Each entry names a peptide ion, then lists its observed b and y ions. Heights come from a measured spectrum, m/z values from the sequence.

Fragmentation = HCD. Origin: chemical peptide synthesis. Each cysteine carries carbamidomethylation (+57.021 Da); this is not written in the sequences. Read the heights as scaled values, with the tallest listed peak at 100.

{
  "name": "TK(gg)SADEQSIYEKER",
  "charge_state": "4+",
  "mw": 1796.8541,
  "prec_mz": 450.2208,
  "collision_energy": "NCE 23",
  "peak_list": {"172.600": [3, "b2++"], "175.119": [2, "y1+"], "216.116": [1, "b3++"], "251.635": [3, "b4++"], "281.153": [1, "y4++"], "304.162": [2, "y2+"], "308.831": [1, "y7+++"], "309.148": [13, "b5++"], "344.193": [15, "b2+"], "351.517": [4, "y8+++"], "362.685": [16, "y5++"], "373.669": [12, "b6++"], "394.531": [2, "y9+++"], "419.227": [11, "y6++"], "431.225": [9, "b3+"], "432.257": [4, "y3+"], "432.874": [2, "y10+++"], "437.699": [4, "b7++"], "456.553": [1, "y11+++"], "462.743": [100, "y7++"], "481.215": [1, "b8++"], "485.563": [9, "y12+++"], "502.262": [8, "b4+"], "526.772": [45, "y8++"], "561.299": [6, "y4+"], "566.276": [4, "y13+++"], "591.293": [23, "y9++"], "617.289": [34, "b5+"], "619.288": [1, "b10++"], "648.807": [48, "y10++"], "684.326": [7, "y11++"], "724.362": [17, "y5+"], "727.842": [18, "y12++"], "746.332": [12, "b6+"], "837.446": [2, "y6+"], "924.479": [3, "y7+"]}
}

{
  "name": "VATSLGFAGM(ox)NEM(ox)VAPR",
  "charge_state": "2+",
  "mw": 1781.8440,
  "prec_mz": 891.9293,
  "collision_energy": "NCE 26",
  "peak_list": {"171.113": [9, "b2+"], "175.119": [6, "y1+"], "272.172": [80, "y2+"], "343.209": [58, "y3+"], "359.193": [10, "b4+"], "442.277": [12, "y4+"], "472.277": [18, "b5+"], "529.298": [10, "b6+"], "554.250": [4, "y10++"], "589.313": [11, "y5+"], "627.784": [5, "y11++"], "656.295": [16, "y12++"], "676.366": [12, "b7+"], "712.837": [18, "y13++"], "718.355": [9, "y6+"], "747.404": [12, "b8+"], "756.353": [16, "y14++"], "804.425": [3, "b9+"], "806.877": [22, "y15++"], "832.398": [18, "y7+"], "842.395": [6, "y16++"], "951.460": [5, "b10+"], "979.434": [14, "y8+"], "1036.455": [95, "y9+"], "1065.503": [1, "b11+"], "1107.492": [81, "y10+"], "1194.546": [3, "b12+"], "1254.561": [34, "y11+"], "1311.582": [100, "y12+"], "1341.581": [5, "b13+"], "1424.666": [11, "y13+"], "1440.650": [9, "b14+"], "1511.687": [12, "b15+"]}
}

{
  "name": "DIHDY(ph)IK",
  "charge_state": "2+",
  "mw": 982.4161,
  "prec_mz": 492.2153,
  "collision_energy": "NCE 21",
  "peak_list": {"147.113": [15, "y1+"], "229.118": [7, "b2+"], "366.177": [11, "b3+"], "378.160": [100, "y5++"], "434.702": [34, "y6++"], "481.204": [3, "b4+"], "503.227": [7, "y3+"], "618.253": [20, "y4+"], "724.234": [3, "b5+"], "755.312": [21, "y5+"], "837.318": [10, "b6+"]}
}

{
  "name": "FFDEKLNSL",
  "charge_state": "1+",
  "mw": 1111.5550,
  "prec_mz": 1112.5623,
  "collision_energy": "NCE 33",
  "peak_list": {"219.134": [3, "y2+"], "295.144": [41, "b2+"], "333.177": [3, "y3+"], "410.171": [100, "b3+"], "446.261": [1, "y4+"], "539.214": [40, "b4+"], "574.356": [20, "y5+"], "667.309": [20, "b5+"], "703.398": [7, "y6+"], "780.393": [73, "b6+"], "818.425": [3, "y7+"], "894.436": [16, "b7+"], "965.494": [2, "y8+"], "981.468": [5, "b8+"]}
}

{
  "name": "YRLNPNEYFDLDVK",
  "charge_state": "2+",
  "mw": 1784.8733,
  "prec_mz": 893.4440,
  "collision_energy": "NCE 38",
  "peak_list": {"147.113": [100, "y1+"], "246.181": [63, "y2+"], "320.172": [18, "b2+"], "444.222": [15, "b7++"], "474.292": [16, "y4+"], "547.299": [45, "b4+"], "758.394": [13, "b6+"], "887.437": [63, "b7+"], "1050.500": [20, "b8+"], "1312.596": [82, "b10+"], "1540.707": [51, "b12+"]}
}

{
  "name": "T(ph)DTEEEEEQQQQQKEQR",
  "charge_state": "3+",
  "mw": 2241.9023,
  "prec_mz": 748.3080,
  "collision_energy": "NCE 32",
  "peak_list": {"175.119": [14, "y1+"], "303.178": [40, "y2+"], "432.220": [28, "y3+"], "472.749": [7, "y7++"], "536.778": [14, "y8++"], "560.315": [26, "y4+"], "600.808": [18, "y9++"], "665.329": [42, "y10++"], "688.374": [34, "y5+"], "729.850": [62, "y11++"], "794.372": [64, "y12++"], "816.432": [31, "y6+"], "858.893": [100, "y13++"], "923.414": [54, "y14++"], "944.491": [28, "y7+"], "973.938": [27, "y15++"], "1072.549": [11, "y8+"]}
}

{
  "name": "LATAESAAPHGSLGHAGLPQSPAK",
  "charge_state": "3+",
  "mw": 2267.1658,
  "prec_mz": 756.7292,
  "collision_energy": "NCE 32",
  "peak_list": {"147.113": [7, "y1+"], "185.128": [47, "b2+"], "218.150": [3, "y2+"], "286.176": [26, "b3+"], "314.177": [3, "y6++"], "315.203": [38, "y3+"], "357.213": [5, "b4+"], "402.235": [20, "y4+"], "486.256": [5, "b5+"], "503.277": [5, "y10++"], "530.293": [2, "y5+"], "531.788": [2, "y11++"], "573.288": [2, "b6+"], "627.346": [67, "y6+"], "631.846": [2, "y13++"], "632.320": [4, "b14++"], "644.325": [4, "b7+"], "660.357": [12, "y14++"], "700.849": [1, "b15++"], "715.362": [3, "b8+"], "728.886": [24, "y15++"], "736.368": [2, "b16++"], "740.430": [4, "y7+"], "764.879": [1, "b17++"], "777.413": [100, "y16++"], "797.452": [22, "y8+"], "812.415": [1, "b9+"], "812.931": [28, "y17++"], "821.421": [2, "b18++"], "848.450": [21, "y18++"], "868.489": [20, "y9+"], "891.966": [52, "y19++"], "949.474": [4, "b10+"], "956.487": [33, "y20++"], "992.006": [21, "y21++"], "1005.548": [6, "y10+"], "1042.530": [20, "y22++"], "1062.569": [11, "y11+"], "1078.048": [4, "y23++"], "1175.653": [4, "y12+"], "1262.685": [4, "y13+"], "1319.707": [11, "y14+"], "1456.766": [3, "y15+"], "1553.818": [8, "y16+"]}
}

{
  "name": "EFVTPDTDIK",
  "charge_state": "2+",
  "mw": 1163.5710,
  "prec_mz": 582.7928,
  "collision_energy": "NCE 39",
  "peak_list": {"147.113": [41, "y1+"], "260.197": [74, "y2+"], "277.118": [59, "b2+"], "344.679": [14, "y6++"], "375.224": [17, "y3+"], "376.187": [3, "b3+"], "476.271": [51, "y4+"], "591.298": [25, "y5+"], "688.351": [100, "y6+"], "789.399": [32, "y7+"], "888.467": [10, "y8+"]}
}

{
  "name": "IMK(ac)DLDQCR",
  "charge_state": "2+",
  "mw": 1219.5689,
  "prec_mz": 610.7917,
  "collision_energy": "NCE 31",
  "peak_list": {"175.119": [5, "y1+"], "245.132": [8, "b2+"], "335.150": [9, "y2+"], "415.237": [12, "b3+"], "463.208": [32, "y3+"], "488.729": [26, "y7++"], "530.264": [6, "b4+"], "554.250": [23, "y8++"], "578.235": [28, "y4+"], "691.319": [43, "y5+"], "806.346": [100, "y6+"], "976.452": [98, "y7+"], "1107.492": [22, "y8+"]}
}

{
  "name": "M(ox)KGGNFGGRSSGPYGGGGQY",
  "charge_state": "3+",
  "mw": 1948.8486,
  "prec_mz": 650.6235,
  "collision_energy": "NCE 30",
  "peak_list": {"182.081": [100, "y1+"], "276.138": [18, "b2+"], "310.140": [12, "y2+"], "326.150": [2, "b6++"], "333.159": [4, "b3+"], "354.660": [2, "b7++"], "367.161": [4, "y3+"], "390.181": [3, "b4+"], "424.183": [3, "y4+"], "461.222": [6, "b9++"], "504.223": [8, "b5+"], "504.738": [7, "b10++"], "538.226": [14, "y6+"], "548.254": [14, "b11++"], "576.764": [65, "b12++"], "625.291": [10, "b13++"], "701.289": [2, "y7+"], "706.822": [71, "b14++"], "708.313": [6, "b7+"], "723.823": [3, "y15++"], "735.333": [35, "b15++"], "763.844": [41, "b16++"], "765.335": [5, "b8+"], "792.355": [46, "b17++"], "820.865": [38, "b18++"], "884.895": [48, "b19++"], "1008.468": [2, "b10+"], "1152.521": [2, "b12+"]}
}

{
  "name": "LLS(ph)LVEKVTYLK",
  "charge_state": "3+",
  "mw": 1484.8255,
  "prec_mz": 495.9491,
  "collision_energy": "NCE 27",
  "peak_list": {"147.113": [29, "y1+"], "227.175": [33, "b2+"], "260.197": [8, "y2+"], "312.192": [5, "y5++"], "376.239": [6, "y6++"], "394.174": [8, "b3+"], "423.260": [10, "y3+"], "440.761": [8, "y7++"], "490.295": [16, "y8++"], "524.308": [27, "y4+"], "546.837": [17, "y9++"], "623.376": [20, "y5+"], "630.336": [100, "y10++"], "686.878": [22, "y11++"], "751.471": [13, "y6+"], "880.514": [25, "y7+"], "979.582": [10, "y8+"]}
}

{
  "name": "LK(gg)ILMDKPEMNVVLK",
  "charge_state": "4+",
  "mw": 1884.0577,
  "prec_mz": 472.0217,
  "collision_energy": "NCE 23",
  "peak_list": {"147.113": [9, "y1+"], "178.618": [3, "b2++"], "180.136": [2, "y3++"], "235.160": [2, "b3++"], "260.197": [9, "y2+"], "291.702": [3, "b4++"], "356.229": [24, "b2+"], "357.223": [5, "b5++"], "359.265": [23, "y3+"], "435.230": [3, "y11+++"], "458.334": [11, "y4+"], "469.313": [31, "b3+"], "472.924": [3, "y12+++"], "510.619": [4, "y13+++"], "529.307": [7, "y9++"], "572.377": [7, "y5+"], "582.397": [15, "b4+"], "586.821": [29, "y10++"], "591.332": [11, "y14+++"], "591.831": [13, "b9++"], "652.341": [100, "y11++"], "657.351": [11, "b10++"], "708.883": [34, "y12++"], "714.373": [24, "b11++"], "765.425": [10, "y13++"], "929.512": [14, "y8+"]}
}

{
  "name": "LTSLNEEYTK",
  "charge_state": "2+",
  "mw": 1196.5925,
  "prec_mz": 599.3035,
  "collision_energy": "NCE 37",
  "peak_list": {"147.113": [44, "y1+"], "215.139": [60, "b2+"], "248.160": [66, "y2+"], "302.171": [7, "b3+"], "411.224": [100, "y3+"], "448.722": [1, "y7++"], "540.266": [57, "y4+"], "669.309": [41, "y5+"], "783.352": [91, "y6+"], "896.436": [32, "y7+"], "983.468": [85, "y8+"], "1084.516": [32, "y9+"]}
}

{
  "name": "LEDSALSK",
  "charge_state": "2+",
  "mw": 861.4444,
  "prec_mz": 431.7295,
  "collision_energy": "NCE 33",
  "peak_list": {"147.113": [21, "y1+"], "234.145": [89, "y2+"], "243.134": [27, "b2+"], "347.229": [40, "y3+"], "358.161": [5, "b3+"], "418.266": [17, "y4+"], "445.193": [1, "b4+"], "505.298": [37, "y5+"], "516.230": [8, "b5+"], "620.325": [100, "y6+"], "749.368": [71, "y7+"]}
}